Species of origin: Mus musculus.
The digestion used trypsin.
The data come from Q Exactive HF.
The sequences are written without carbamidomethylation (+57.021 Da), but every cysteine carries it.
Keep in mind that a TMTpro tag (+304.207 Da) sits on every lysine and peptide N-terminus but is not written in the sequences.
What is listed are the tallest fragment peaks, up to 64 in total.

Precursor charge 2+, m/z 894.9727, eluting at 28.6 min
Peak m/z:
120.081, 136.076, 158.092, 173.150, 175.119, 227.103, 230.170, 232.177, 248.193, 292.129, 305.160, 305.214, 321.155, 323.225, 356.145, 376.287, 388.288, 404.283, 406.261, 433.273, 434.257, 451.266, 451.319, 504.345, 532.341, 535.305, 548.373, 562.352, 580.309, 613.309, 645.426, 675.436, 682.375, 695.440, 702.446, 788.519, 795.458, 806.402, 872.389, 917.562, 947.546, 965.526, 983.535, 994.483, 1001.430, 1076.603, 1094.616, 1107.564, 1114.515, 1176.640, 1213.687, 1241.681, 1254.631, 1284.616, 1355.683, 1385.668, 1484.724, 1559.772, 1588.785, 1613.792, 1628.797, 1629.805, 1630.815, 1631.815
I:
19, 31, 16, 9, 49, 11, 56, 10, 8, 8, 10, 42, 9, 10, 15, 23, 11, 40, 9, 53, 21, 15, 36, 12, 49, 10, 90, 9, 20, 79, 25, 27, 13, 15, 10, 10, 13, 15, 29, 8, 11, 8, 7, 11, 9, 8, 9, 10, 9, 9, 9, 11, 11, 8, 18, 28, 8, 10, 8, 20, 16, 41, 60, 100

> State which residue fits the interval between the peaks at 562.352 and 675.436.
Gap: 113.084 | Match: leucine or isoleucine (L/I) | Residue mass: 113.084

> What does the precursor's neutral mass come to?
In daltons, 1787.931, from (m/z − 1.00728) × 2.

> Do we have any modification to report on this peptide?
The answer is no.

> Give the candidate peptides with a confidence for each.
VTGLIEGSDYQFR
Chance of being right: 99%
Competing matches: nothing close

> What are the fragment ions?
120.081 imm F | 136.076 imm Y | 158.092 y1-NH3 | 175.119 y1 | 305.160 y2-NH3 | 305.214 cleaved tag | 376.287 a1 | 404.283 b1 | 562.352 b3 | 613.309 y4 | 675.436 b4 | 788.519 b5 | 872.389 y7 | 917.562 b6 | 1001.430 y8 | 1114.515 y9 | 1176.640 b9 | 1284.616 y11 | 1385.668 y12

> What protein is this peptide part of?
Titin (Ttn, A2ASS6), residues 18171 to 18183.

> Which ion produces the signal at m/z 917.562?
The identity of the m/z 917.562 peak is b6: the first 6 residues (VTGLIE), charge 1+.

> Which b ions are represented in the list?
b1, b3, b4, b5, b6 and b9.

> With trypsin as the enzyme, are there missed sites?
No site was missed.